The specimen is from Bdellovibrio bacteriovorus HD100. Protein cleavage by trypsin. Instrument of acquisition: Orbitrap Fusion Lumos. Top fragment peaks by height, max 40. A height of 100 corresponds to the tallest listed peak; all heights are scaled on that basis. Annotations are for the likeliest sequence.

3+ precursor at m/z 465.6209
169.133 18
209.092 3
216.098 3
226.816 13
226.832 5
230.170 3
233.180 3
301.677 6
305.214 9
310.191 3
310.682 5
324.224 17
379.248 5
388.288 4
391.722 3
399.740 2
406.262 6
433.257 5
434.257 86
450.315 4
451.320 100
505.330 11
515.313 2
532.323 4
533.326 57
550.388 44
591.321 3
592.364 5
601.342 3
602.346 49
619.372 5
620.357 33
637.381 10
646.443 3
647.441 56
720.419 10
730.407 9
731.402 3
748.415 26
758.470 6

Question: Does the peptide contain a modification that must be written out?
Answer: Yes, modified as follows: a TMTpro tag on the N-terminus and a TMTpro tag on K7.

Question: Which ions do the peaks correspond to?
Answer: 451.320 [y1 +K(tmtpro)] | 550.388 [y2 +V] | 647.441 [y3 +P] | 324.224 [y3++] | 434.257 [b1 +(tmtpro)-E] | 533.326 [b2 +V] | 620.357 [b3 +S] | 748.415 [b4 +Q] | 758.470 [y4-NH3] | 515.313 [b2-H2O] | 602.346 [b3-H2O] | 730.407 [b4-H2O] | 406.262 [a1] | 505.330 [a2] | 592.364 [a3] | 720.419 [a4] | 216.098 [internal-SQ] | 305.214 [tag ion]

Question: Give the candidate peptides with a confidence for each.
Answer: (tmtpro)-EVSQPVK(tmtpro)
Assignment confidence: 99%

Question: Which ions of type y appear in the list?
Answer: y1, y2 and y3.

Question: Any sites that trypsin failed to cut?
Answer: The peptide contains none.

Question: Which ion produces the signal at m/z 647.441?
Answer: The ion observed at m/z 647.441 is y3. It represents the last 3 residues (PVK), charge 1+.